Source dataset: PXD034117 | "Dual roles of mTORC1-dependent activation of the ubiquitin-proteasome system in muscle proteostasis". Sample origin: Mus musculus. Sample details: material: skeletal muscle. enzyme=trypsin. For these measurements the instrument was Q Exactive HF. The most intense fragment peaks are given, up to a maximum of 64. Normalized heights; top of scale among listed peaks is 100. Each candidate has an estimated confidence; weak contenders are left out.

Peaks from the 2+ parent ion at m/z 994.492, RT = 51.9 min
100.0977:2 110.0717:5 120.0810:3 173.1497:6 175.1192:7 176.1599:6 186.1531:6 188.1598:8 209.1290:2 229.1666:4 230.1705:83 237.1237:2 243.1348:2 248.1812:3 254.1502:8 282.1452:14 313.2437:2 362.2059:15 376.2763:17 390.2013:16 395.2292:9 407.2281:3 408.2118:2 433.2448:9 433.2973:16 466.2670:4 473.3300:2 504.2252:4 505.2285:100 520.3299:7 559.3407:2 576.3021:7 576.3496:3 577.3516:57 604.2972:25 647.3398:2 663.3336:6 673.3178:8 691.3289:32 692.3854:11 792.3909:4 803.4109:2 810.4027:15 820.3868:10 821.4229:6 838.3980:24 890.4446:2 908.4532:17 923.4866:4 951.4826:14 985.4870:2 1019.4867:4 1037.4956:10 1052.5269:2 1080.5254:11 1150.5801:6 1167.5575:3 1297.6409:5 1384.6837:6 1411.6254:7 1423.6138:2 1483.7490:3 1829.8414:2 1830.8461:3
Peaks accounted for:
y1	376.2763
y2	433.2973
y3	520.3299
y4	577.3516
y5	692.3854
y6	821.4229
y7	908.4532
y8	1037.4956
y9	1150.5801
y10	1297.6409
y11	1384.6837
y12	1483.7490
b1	390.2013
b2	505.2285
b3	604.2972
b4	691.3289
b5	838.3980
b6	951.4826
b7	1080.5254
b8	1167.5575
b10	1411.6254
y4-18	559.3407
y6-18	803.4109
y7-18	890.4446
y8-18	1019.4867
b4-18	673.3178
b5-18	820.3868
a1	362.2059
a3	576.3021
a4	663.3336
a5	810.4027
a6	923.4866
a7	1052.5269
precursor-18^2+	985.4870
LE internal	243.1348
imm F	120.0810
intact tag	230.1705
ID: [TMT6plex]-C[Carbamidomethyl]DVSFLESEDGSGK[TMT6plex] (99%)
Chemical formula: C78[13C]8H136N18[15N]2O31S
Monoisotopic mass: 1986.9610 Da
Explained intensity: 82%
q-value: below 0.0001
Species: Mus musculus
Observed mass: 1986.969 Da